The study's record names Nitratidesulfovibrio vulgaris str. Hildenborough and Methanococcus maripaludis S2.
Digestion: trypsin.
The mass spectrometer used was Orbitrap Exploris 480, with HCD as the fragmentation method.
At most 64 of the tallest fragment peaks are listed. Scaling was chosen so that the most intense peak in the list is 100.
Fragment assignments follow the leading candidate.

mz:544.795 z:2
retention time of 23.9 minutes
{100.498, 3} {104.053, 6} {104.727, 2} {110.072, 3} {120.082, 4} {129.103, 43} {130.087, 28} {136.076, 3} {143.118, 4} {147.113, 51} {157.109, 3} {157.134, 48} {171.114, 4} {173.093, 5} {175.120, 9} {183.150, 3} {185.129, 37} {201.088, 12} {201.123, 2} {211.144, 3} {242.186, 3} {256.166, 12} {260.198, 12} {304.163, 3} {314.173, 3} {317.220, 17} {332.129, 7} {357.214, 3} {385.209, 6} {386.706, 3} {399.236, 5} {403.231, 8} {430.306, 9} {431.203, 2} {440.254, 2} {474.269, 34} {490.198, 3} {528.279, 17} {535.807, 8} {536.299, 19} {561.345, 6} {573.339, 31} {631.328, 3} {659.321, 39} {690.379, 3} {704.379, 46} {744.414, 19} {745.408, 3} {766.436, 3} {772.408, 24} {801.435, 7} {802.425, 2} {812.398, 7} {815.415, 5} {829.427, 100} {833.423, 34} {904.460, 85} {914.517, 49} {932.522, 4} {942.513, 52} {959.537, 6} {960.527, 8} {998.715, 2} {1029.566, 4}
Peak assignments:
y1	175.12
y2	304.16
y3	403.23
y4	474.27
y5	573.34
y6	704.38
y7	833.42
y8	904.46
b2	185.13
b3	256.17
b4	385.21
y1-H2O	157.11
y7-H2O	815.42
a2	157.13
a4	357.21
internal-LAE	314.17
internal-AEM	332.13
imm M	104.05
Match: ALAEMVAVER
Estimated confidence: 99%
Modifications: none
Formula: C46H81N13O15S
Cleavages seen: 8 of 9
Taxon: Nitratidesulfovibrio vulgaris
Apparently also in the isolation window: RIEEMLGLK (2+, m/z 544.82): y1 147.11, y2 260.20, y3 317.22, b3 399.24, y4 430.31, b4 528.28, y5 561.35, b5 659.32, b6 772.41, b7 829.43, y8 932.52, b8 942.51